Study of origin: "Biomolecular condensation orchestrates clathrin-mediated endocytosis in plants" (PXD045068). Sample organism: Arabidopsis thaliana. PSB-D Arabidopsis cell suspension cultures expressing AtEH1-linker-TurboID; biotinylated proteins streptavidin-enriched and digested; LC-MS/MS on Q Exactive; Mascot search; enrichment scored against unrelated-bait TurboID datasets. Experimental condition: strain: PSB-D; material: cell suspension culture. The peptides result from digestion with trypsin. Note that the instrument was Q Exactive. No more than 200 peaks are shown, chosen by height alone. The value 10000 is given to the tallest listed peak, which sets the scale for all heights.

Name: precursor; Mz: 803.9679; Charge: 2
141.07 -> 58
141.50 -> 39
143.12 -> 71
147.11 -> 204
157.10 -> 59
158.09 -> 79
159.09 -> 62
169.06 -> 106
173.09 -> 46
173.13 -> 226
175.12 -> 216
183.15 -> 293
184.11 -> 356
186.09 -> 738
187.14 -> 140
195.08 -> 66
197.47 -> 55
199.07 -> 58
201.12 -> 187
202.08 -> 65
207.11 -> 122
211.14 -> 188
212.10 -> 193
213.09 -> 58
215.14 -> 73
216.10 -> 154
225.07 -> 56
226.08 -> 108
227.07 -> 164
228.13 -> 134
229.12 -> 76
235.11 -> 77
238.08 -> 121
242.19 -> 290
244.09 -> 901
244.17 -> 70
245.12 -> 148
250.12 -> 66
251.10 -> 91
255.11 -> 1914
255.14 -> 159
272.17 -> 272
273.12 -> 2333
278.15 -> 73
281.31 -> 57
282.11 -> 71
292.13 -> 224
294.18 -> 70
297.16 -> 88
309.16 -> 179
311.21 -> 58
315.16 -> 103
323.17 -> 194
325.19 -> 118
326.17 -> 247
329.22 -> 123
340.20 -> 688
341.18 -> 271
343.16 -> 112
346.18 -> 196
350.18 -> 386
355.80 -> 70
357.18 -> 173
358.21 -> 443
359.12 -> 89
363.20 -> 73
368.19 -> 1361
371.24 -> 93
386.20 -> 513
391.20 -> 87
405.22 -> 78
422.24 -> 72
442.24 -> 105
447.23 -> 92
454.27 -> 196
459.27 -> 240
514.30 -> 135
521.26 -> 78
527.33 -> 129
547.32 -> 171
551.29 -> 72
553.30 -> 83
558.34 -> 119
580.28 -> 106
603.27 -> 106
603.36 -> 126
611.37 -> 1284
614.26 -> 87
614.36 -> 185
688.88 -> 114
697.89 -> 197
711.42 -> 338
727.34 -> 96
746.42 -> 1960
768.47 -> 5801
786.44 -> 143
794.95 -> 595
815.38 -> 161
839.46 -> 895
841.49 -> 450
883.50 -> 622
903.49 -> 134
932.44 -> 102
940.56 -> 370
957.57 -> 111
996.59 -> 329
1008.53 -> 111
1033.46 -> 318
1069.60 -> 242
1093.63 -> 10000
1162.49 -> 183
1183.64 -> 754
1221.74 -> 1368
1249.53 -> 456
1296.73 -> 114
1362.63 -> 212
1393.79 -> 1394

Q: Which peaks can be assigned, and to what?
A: 158.09 is a2+, 169.06 is b2-NH3+, 173.13 is SI-CO internal, 175.12 is y1+, 183.15 is PL-CO internal, 186.09 is b2+, 201.12 is SI internal, 202.08 is NS internal, 211.14 is PL internal, 213.09 is DP internal, 229.12 is LD internal, 242.19 is IK internal, 245.12 is a3+, 255.11 is b3-H2O+, 273.12 is b3+, 297.16 is NSI-H2O internal, 311.21 is SIK-H2O internal, 315.16 is NSI internal, 326.17 is PLD internal, 329.22 is SIK internal, 346.18 is y3+, 358.21 is a4+, 368.19 is b4-H2O+, 386.20 is b4+, 442.24 is y4-NH3+, 459.27 is y4+, 514.30 is b5+, 547.32 is y10++, 558.34 is y5+, 611.37 is y11++, 711.42 is y13++, 768.47 is y7+, 839.46 is b8+, 883.50 is y8+, 996.59 is y9+, 1093.63 is y10+, 1221.74 is y11+

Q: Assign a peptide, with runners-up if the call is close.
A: ANSIKPLDPIVLGNR [firm]